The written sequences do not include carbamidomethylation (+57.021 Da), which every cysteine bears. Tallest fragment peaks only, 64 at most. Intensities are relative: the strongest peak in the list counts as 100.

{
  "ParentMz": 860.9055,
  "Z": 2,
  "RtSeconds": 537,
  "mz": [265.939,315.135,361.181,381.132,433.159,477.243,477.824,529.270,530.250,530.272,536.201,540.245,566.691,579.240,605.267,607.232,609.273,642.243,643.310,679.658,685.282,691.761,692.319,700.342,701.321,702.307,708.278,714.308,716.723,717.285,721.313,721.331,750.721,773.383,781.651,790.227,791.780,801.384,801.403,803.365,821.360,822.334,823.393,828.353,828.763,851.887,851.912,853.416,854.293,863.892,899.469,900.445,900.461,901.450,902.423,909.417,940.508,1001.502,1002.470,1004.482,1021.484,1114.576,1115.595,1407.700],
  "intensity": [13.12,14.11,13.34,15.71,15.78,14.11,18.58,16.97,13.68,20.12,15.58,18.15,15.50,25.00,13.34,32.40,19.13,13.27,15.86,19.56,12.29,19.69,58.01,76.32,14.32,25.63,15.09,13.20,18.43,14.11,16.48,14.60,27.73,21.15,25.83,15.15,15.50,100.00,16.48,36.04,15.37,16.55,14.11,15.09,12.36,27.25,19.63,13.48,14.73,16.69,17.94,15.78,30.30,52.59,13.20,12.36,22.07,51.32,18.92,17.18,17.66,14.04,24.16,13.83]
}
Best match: AQDEYLTVTGNPADAR, probability 99%
Chemical formula: C72H113N21O28 | Matched intensity: 38% | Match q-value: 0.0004 | Measured neutral mass: 1719.796 Da
Explained peaks:
315.135 → b3+
361.181 → y3+
529.270 → y5+
536.201 → internal-QDEY
579.240 → a5+
607.232 → b5+
643.310 → y6+
700.342 → y7+
702.307 → b6-H2O+
801.384 → y8+
803.365 → b7-H2O+
821.360 → b7+
851.912 → prec-H2O++
900.461 → y9+
902.423 → b8-H2O+
1001.502 → y10+
1021.484 → b9+
1114.576 → y11+

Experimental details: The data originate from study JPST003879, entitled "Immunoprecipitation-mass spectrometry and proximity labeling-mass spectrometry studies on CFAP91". Sample origin: Mus musculus. Recorded for this sample: method: nanoLC-MS/MS, timsTOF Pro. The enzyme used for digestion was trypsin.